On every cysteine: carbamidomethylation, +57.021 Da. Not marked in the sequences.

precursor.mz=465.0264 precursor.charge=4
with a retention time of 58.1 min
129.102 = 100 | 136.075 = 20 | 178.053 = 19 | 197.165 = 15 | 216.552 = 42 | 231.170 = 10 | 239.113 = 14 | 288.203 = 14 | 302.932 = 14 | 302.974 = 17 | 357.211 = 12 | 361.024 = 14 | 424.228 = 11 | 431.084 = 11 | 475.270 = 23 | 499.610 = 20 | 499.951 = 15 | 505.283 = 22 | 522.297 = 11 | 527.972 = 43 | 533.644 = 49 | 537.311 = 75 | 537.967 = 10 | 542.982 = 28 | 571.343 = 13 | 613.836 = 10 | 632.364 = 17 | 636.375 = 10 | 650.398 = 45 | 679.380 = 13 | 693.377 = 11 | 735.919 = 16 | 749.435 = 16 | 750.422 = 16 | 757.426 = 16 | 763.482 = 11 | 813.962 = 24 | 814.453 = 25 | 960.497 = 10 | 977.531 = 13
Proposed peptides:
1) KIDKYTEVLKTHGLLV, 90%
Formula: C86H145N21O24
Monoisotopic mass: 1856.0771 Da
Precursor error: -0.3 ppm
Explained intensity: 18%
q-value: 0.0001
Measured neutral mass: 1856.076 Da
Residues the ladder does not order: K1-D3, K4-V8, L9-G13, L15-V16
Assignments:
129.102 = 100 ? | 136.075 = 20 Imm-Y | 178.053 = 19 ? | 197.165 = 15 ? | 216.552 = 42 ? | 231.170 = 10 y2 | 239.113 = 14 ? | 288.203 = 14 ? | 302.932 = 14 ? | 302.974 = 17 ? | 357.211 = 12 b3 | 361.024 = 14 ? | 424.228 = 11 ? | 431.084 = 11 ? | 475.270 = 23 ? | 499.610 = 20 ? | 499.951 = 15 ? | 505.283 = 22 b13+++ | 522.297 = 11 ? | 527.972 = 43 ? | 533.644 = 49 ? | 537.311 = 75 ? | 537.967 = 10 ? | 542.982 = 28 b14+++ | 571.343 = 13 ? | 613.836 = 10 ? | 632.364 = 17 ? | 636.375 = 10 ? | 650.398 = 45 ? | 679.380 = 13 ? | 693.377 = 11 ? | 735.919 = 16 ? | 749.435 = 16 ? | 750.422 = 16 ? | 757.426 = 16 b13++ | 763.482 = 11 ? | 813.962 = 24 b14++ | 814.453 = 25 ? | 960.497 = 10 b8-NH3 | 977.531 = 13 b8

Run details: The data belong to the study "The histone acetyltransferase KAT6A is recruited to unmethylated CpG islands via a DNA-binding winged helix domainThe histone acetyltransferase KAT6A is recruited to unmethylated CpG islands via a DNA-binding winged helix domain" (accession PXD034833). Species of origin: Homo sapiens. Sample conditions: strain: HEK293; material: cells; extract: FLAG immunoprecipitation. Peptides were generated by digestion with trypsin. Mass spectrometer Q Exactive HF, fragmentation HCD.